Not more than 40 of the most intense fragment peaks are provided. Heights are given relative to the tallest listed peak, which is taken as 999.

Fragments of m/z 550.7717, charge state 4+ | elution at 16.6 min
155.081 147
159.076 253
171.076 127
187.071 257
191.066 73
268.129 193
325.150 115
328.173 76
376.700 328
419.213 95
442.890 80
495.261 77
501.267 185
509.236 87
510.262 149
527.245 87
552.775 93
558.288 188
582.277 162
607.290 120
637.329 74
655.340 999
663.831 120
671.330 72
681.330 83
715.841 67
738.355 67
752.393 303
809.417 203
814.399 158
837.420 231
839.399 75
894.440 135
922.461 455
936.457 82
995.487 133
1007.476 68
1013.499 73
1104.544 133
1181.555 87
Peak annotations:
m/z 501.267: y5
m/z 558.288: y6
m/z 655.340: y7
m/z 328.173: y7(2+)
m/z 752.393: y8
m/z 376.700: y8(2+)
m/z 809.417: y9
m/z 922.461: y10
m/z 510.262: y11(2+)
m/z 187.071: b2
m/z 839.399: b9
m/z 1181.555: b13
m/z 637.329: y7-H2O
m/z 582.277: b13-H2O(2+)
m/z 715.841: b16-H2O(2+)
m/z 159.076: a2
m/z 155.081: int. GP
m/z 171.076: int. P(+15.99)G
m/z 268.129: int. GPP(+15.99)
m/z 325.150: int. GPP(+15.99)G
m/z 509.236: int. PGPAGE
First choice: GETGPAGRP(+15.99)GEVGPP(+15.99)GPPGPAGEK
ID confidence: very weak
Neutral mass: 2199.058 Da

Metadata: Sample: Homo sapiens. Digestion: trypsin. Instrument = Q Exactive.